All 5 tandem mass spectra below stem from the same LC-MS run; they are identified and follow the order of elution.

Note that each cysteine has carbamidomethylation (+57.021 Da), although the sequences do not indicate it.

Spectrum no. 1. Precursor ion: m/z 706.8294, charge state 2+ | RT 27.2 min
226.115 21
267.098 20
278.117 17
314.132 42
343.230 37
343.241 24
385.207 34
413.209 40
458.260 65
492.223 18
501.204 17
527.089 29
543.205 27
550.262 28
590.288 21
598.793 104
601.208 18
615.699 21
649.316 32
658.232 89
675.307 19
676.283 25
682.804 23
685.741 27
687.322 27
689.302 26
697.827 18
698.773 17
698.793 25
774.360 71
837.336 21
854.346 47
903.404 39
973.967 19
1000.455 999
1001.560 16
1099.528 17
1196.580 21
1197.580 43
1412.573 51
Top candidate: SEPVPESNDDPVK
Estimated confidence: 0.99
Modified residues: none
Monoisotopic mass: 1411.6467 Da
Precursor error: -1.7 ppm
Backbone bonds with an ion: 8 of 12
Peak identities: b3 = 314.13, y3 = 343.23, a4 = 385.21, b4 = 413.21, y4 = 458.26, y9-17^2 = 492.22, internal PESND = 543.21, y10^2 = 550.26, y11-17^2 = 590.29, y11^2 = 598.79, internal PESNDD = 658.23, y6 = 687.32, parent-18^2 = 697.83, y7 = 774.36, y8 = 903.40, y9 = 1000.46, y10 = 1099.53, y11 = 1196.58

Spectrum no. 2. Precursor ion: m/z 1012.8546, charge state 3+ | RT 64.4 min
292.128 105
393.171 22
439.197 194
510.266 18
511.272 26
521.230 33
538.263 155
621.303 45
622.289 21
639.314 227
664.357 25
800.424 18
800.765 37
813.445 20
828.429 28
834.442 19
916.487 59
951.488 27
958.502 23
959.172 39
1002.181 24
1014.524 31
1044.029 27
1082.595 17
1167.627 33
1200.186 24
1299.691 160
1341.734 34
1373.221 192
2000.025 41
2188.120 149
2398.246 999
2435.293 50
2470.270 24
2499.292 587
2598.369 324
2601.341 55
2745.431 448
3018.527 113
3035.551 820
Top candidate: YQFVTPLTSM(ox)VVTKPQEGEVEVADKPK
Estimated confidence: 0.90
Modified residues: oxidation on M10
Monoisotopic mass: 3035.5525 Da
Precursor error: -3.5 ppm
Backbone bonds with an ion: 8 of 26
Peak identities: b2 = 292.13, b3 = 439.20, b4-17 = 521.23, b4 = 538.26, b5-18 = 621.30, b5-17 = 622.29, b5 = 639.31, y26^3 = 958.50, y19^2 = 1044.03, y24^2 = 1299.69, y25^2 = 1373.22, y18 = 2000.03, y20 = 2188.12, y22 = 2398.25, y23-64 = 2435.29, y23 = 2499.29, y24 = 2598.37, y25 = 2745.43

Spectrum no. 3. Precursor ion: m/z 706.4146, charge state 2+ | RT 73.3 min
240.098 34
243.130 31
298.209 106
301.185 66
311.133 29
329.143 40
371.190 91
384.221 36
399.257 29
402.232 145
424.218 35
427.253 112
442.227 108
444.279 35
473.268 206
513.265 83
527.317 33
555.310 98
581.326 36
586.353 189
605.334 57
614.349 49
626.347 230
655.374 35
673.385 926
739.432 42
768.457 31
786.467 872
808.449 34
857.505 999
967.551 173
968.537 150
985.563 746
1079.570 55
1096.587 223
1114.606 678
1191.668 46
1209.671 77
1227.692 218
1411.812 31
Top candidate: AIIEQAISLATGPK
Estimated confidence: 0.99
Modified residues: none
Monoisotopic mass: 1410.8082 Da
Precursor error: +4.5 ppm
Backbone bonds with an ion: 10 of 13
Peak identities: internal IE = 243.13, b3 = 298.21, y3 = 301.19, internal EQA-18 = 311.13, internal EQA = 329.14, internal IEQ = 371.19, y4-18 = 384.22, a4 = 399.26, y4 = 402.23, b4 = 427.25, internal IEQA = 442.23, y5 = 473.27, a5 = 527.32, b5 = 555.31, y6 = 586.35, y12^2 = 614.35, b6 = 626.35, y7-18 = 655.37, y7 = 673.39, b7 = 739.43, y8-18 = 768.46, y8 = 786.47, b8-18 = 808.45, y9 = 857.51, y10-18 = 967.55, y10-17 = 968.54, y10 = 985.56, y11-18 = 1096.59, y11 = 1114.61, y12-18 = 1209.67, y12 = 1227.69, parent = 1411.81

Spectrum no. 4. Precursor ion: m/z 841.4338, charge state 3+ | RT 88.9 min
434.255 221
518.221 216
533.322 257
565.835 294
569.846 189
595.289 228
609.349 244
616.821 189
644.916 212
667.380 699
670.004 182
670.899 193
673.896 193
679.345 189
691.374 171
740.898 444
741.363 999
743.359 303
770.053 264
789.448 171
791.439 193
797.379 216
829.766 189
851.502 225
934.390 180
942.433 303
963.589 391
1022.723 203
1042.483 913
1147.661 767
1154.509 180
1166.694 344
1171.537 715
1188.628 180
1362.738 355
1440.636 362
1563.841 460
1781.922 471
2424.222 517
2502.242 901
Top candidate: VPLKVPDTITTWETEAFCLSSK
Estimated confidence: 0.90
Modified residues: only the fixed ones
Monoisotopic mass: 2521.2774 Da
Precursor error: +0.8 ppm
Backbone bonds with an ion: 6 of 21
Peak identities: y4 = 434.26, internal TTWE = 518.22, b12-18^2 = 667.38, b13^2 = 740.90, y6 = 741.36, b14^2 = 791.44, b9 = 963.59, y9 = 1042.48, b11-18 = 1147.66, y10-17 = 1154.51, y10 = 1171.54, y12-18 = 1440.64, b14-18 = 1563.84, b16 = 1781.92

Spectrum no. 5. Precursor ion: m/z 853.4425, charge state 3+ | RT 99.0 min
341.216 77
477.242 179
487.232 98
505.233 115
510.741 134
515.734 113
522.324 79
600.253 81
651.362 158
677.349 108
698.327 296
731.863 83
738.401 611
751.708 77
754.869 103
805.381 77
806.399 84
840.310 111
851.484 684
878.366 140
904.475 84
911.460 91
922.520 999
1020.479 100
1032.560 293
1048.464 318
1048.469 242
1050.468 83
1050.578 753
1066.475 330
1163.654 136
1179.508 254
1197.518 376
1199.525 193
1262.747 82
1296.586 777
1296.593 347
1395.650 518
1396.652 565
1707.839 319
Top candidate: GIGGGYGSTQSTMVVLQALSEYLVK
Estimated confidence: 0.90
Modified residues: none
Monoisotopic mass: 2557.3098 Da
Precursor error: -1.6 ppm
Backbone bonds with an ion: 11 of 24
Peak identities: internal VLQ = 341.22, a6 = 477.24, b6-18 = 487.23, b6 = 505.23, y4 = 522.32, y5 = 651.36, y6 = 738.40, y7 = 851.48, y8 = 922.52, y9-18 = 1032.56, b12-18 = 1048.47, y9 = 1050.58, b12 = 1066.48, y10 = 1163.65, b13-18 = 1179.51, b13 = 1197.52, y11 = 1262.75, b14 = 1296.59, b15 = 1395.65, b15 13C = 1396.65, b18 = 1707.84

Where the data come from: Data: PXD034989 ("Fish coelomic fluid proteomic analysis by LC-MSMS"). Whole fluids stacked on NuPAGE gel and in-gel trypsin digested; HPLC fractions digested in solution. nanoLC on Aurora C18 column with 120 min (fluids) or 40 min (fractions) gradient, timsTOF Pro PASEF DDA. The proteins were cleaved with trypsin. The peptides were measured on timsTOF Pro.